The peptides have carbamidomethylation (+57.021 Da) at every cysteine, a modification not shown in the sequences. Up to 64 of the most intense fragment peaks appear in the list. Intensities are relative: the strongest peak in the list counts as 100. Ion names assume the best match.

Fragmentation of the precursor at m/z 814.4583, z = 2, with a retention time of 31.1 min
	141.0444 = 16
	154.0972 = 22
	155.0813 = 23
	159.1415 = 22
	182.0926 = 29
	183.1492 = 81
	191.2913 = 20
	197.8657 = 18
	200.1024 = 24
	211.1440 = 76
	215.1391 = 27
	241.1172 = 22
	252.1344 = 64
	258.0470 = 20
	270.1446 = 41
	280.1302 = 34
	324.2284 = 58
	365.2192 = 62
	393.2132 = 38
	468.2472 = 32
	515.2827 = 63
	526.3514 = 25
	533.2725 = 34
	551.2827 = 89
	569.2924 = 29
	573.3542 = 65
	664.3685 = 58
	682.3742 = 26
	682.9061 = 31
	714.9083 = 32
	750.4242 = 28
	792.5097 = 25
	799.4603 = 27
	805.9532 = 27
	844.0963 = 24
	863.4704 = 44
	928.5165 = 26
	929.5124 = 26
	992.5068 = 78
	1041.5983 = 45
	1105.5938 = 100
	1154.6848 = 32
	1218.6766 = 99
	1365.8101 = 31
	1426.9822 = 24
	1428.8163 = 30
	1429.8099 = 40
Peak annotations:
m/z 664.3685: y5
m/z 863.4704: y7
m/z 992.5068: y8
m/z 1105.5938: y9
m/z 1218.6766: y10
m/z 1428.8163: y12
m/z 714.9083: y12²⁺
m/z 750.4242: y13²⁺
m/z 200.1024: b2
m/z 1041.5983: y9-CH4SO
m/z 682.9061: y12-CH4SO²⁺
m/z 182.0926: b2-H2O
m/z 280.1302: b3-NH3
m/z 393.2132: b4-NH3
m/z 805.9532: precursor-NH3²⁺
m/z 324.2284: int(PII)
m/z 1429.8099: y12+i
Interpretation: QAPIIIEAQEM[Oxidation]LKK
ID confidence: secure, 99%
Formula: C72H126N18O22S
Bonds covered: 7 of 13
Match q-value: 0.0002
Observed mass: 1626.902 Da
Order taken from the database: P3-I4, A8-Q9, E10-K14

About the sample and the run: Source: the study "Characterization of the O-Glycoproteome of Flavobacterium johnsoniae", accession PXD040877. The biological source of the sample is Flavobacterium johnsoniae UW101. Conditions of this sample: strain: UW101; extract: SDS-PAGE gel bands, trypsin digest. For digestion, trypsin was used. Instrument = Orbitrap Fusion Lumos.